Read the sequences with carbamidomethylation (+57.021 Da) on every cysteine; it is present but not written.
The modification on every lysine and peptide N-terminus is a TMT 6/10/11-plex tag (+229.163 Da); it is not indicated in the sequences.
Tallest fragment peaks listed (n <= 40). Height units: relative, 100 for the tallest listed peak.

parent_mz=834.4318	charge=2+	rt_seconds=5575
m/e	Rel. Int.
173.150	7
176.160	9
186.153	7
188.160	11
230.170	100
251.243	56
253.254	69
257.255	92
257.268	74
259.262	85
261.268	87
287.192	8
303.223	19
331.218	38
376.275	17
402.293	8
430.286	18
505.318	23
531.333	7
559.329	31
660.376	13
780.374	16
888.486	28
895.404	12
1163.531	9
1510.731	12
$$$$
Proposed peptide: TVETLDCDEK (confidence 99%)
Elemental formula: C64[13C]8H120N14[15N]2O26S; Error: +0.1 ppm; Explained intensity: 39%; Backbone bonds with an ion: 8 of 9; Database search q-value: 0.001; Protein match: Low-density lipoprotein receptor-related protein 4 (MGAL_10B001172, A0A8B6GDJ8); Position in protein: 1000-1009; Species: Mytilus galloprovincialis; Residues whose order the peaks leave open: C7-D8
Matched peaks: 230.170 cleaved tag, 331.218 b1, 559.329 b3, 888.486 b6, 505.318 y2, 303.223 a1, 430.286 b2, 376.275 y1, 780.374 y4, 660.376 b4, 895.404 y5, 402.293 a2, 531.333 a3

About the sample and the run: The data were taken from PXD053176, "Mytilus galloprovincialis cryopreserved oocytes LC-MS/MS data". Sample: Mytilus galloprovincialis. The sample: material: oocytes; multiplexed conditions: seawater control, DMSO 1.5 M, ethylene glycol 1.5 M, each cryoprotectant with flash freezing or monitored slow freezing; fraction: 1. Proteolytic enzyme: trypsin. Instrument for these spectra: LTQ Orbitrap Elite.